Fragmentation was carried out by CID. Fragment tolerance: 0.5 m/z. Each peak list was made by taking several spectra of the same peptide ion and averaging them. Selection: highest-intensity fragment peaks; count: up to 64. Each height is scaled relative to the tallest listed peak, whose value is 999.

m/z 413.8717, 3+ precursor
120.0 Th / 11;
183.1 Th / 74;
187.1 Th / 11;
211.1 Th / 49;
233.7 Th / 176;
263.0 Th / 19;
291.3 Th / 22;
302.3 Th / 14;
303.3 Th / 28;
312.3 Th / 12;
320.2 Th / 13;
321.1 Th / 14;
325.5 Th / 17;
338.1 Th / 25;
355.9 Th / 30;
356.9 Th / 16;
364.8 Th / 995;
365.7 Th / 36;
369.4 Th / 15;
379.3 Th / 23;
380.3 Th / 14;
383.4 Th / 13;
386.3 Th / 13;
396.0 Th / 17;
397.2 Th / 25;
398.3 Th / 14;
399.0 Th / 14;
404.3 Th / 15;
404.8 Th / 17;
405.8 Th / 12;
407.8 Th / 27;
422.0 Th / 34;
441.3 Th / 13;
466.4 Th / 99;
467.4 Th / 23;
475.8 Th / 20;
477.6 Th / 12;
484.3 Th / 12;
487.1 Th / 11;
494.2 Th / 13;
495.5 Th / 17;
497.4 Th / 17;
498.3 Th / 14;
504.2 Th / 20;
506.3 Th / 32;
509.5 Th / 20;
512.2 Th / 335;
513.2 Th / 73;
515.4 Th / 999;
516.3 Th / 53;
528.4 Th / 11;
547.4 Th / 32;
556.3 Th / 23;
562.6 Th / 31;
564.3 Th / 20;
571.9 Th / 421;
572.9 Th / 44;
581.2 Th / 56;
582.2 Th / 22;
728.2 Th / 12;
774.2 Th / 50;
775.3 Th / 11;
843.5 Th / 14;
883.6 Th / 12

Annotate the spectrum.
a2+ at 183.1; b2+ at 211.1; y3++ at 233.7; y4++ at 291.3; y2+ at 303.3; y5++ at 364.8; b4+ at 397.2; y3+ at 466.4; y3+ isotope at 467.4; b5+ at 512.2; b5+ isotope at 513.2; y8++ at 515.4; b9++ at 547.4; y4-NH3+ at 564.3; y9++ at 571.9; y4+ at 581.2; y4+ isotope at 582.2; b7+ at 774.2; b7+ isotope at 775.3

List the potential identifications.
PLGEDFDYRK
Chance of being right: 99%